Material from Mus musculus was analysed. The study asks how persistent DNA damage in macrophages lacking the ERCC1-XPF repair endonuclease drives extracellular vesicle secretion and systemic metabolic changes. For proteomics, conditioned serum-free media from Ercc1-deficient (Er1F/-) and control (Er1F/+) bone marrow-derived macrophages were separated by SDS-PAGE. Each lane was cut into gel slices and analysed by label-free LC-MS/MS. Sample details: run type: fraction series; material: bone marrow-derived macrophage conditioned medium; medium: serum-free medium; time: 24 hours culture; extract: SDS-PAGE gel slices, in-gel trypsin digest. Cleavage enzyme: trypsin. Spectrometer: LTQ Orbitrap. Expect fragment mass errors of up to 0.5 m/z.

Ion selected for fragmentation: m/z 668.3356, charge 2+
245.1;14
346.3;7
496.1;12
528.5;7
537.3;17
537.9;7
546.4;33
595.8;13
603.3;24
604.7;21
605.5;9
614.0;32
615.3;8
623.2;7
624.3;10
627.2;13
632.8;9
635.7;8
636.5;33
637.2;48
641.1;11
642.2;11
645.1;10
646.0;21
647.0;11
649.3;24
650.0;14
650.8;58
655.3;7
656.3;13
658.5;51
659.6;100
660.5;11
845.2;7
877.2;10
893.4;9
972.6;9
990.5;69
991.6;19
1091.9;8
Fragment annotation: 546.4 is y5, 893.4 is y8 +PSY, 990.5 is y9 +P, 496.1 is y9^2, 245.1 is b2 +M[Oxidation]P, 346.3 is b3 +T, 627.2 is b6 +PPS, 528.5 is y5-18, 972.6 is y9-18, 659.6 is prec-18^2, 991.6 is y9 13C
Top hit: M[Oxidation]PTPPSYKVGDK, 0.99
PTMs: oxidation on M1 | Elemental formula: C59H94N14O19S | Calculated monoisotopic mass: 1334.6540 Da | Share of listed intensity explained: 36% | Cleavages seen: 5 of 11 | Source protein: Transketolase (Tkt, P40142) | Taxon: Mus musculus | Residues whose order the peaks leave open: M1-P2, P5-S6, K8-K12